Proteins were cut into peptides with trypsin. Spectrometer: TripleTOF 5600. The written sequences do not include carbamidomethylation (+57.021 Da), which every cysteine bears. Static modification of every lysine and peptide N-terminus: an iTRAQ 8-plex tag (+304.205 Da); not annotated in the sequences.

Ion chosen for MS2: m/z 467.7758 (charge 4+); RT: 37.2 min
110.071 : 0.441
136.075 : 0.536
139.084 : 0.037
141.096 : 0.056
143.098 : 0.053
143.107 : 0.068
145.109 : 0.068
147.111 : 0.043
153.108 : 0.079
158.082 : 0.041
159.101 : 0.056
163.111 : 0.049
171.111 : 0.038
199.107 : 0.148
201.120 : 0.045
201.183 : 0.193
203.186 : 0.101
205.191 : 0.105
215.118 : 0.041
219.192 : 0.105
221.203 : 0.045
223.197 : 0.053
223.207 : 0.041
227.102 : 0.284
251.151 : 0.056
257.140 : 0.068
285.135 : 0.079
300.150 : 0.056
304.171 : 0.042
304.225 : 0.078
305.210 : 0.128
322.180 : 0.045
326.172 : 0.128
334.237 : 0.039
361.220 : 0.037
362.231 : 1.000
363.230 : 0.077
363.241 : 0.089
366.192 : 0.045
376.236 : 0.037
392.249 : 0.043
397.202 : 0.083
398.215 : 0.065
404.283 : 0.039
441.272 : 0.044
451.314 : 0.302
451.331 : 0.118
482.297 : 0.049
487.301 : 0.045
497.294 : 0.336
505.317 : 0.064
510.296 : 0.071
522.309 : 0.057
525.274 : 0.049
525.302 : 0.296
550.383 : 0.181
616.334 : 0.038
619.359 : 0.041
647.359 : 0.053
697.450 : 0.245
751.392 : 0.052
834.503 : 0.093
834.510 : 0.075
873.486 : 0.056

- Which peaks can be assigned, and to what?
  y1 +K (451.314); y2 +V (550.383); y3 +F (697.450); y4 +H (834.510); b1 +G (362.231); b2 +Y (525.302); b4 +PE (751.392); a1 (334.237); a2 (497.294); int. VA (171.111); int. PE-CO (199.107); int. PE (227.102); int. LH (251.151); int. HF-CO (257.140); int. HF (285.135); int. PEV (326.172); int. LHF (398.215); H immonium (110.071); Y immonium (136.075); whole tag (305.210)

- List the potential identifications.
  GYPEVALHFVK
Confidence: very high, 99%

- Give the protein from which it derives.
  Coatomer subunit alpha (COPA, A0ABI7WVH3), residues 642 to 652.

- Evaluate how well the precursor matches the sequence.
  m/z (calc) = 467.7777; error = -4.1 ppm.

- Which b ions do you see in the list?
  b1, b2 and b4.